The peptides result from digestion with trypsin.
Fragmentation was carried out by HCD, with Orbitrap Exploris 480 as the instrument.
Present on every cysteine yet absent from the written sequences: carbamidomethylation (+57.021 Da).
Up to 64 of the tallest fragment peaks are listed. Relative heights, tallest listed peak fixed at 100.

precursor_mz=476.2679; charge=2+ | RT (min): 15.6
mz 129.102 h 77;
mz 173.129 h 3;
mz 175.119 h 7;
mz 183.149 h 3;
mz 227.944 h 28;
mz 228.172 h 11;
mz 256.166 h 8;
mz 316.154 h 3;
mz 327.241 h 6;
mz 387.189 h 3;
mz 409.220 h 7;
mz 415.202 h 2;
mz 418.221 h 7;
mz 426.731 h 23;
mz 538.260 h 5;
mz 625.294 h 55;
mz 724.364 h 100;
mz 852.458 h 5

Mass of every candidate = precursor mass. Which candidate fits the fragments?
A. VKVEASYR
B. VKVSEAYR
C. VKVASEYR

Which one? B, VKVSEAYR.

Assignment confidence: firm, 99%
Annotated peaks:
  175.12 y1
  409.22 y3
  538.26 y4
  625.29 y5
  724.36 y6
  852.46 y7
  426.73 y7 2+
  228.17 b2
  327.24 b3
  418.22 y7-NH3 2+
  316.15 int. VSE
  387.19 int. VSEA